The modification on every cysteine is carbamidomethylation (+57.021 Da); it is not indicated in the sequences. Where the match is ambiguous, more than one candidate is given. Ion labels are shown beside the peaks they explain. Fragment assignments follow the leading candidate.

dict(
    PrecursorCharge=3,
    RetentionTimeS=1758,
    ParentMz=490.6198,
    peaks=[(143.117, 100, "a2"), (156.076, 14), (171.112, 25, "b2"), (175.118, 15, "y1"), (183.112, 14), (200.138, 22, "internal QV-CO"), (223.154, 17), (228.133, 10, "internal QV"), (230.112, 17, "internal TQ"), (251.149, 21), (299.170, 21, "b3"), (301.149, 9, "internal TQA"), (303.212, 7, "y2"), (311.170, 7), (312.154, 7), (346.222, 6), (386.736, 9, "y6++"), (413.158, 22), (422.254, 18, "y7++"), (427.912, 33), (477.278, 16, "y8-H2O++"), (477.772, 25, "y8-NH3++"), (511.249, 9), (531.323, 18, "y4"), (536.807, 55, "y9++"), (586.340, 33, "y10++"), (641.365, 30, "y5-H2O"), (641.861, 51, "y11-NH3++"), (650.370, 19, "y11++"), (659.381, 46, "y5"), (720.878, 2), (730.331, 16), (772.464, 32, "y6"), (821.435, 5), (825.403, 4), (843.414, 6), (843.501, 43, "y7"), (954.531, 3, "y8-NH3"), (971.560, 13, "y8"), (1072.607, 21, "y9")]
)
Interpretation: GIQVTQAIQEVKR
Match probability: 99%
Precursor mass error: +0.9 ppm
Matched intensity: 78%
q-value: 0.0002
Protein match: succinate dehydrogenase (sdhB, I7G4J1)
Location: 243-255
Protein's organism: Mycolicibacterium smegmatis
Neutral mass: 1468.838 Da
Order not fixed by the main ion series: G1-I2, E10-V11
Likely co-fragmented peptide: HLLGFPCH, charge 2, m/z 490.74; its peaks: y1 156.08, b2 251.15, y3 413.16, y6 730.33, b7 825.40, y7 843.41

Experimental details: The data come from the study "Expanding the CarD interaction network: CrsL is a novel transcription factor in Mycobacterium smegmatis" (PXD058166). Organism: Mycolicibacterium smegmatis. Enzyme used for proteolysis: trypsin. Instrument: Orbitrap Fusion Lumos; fragmentation: HCD.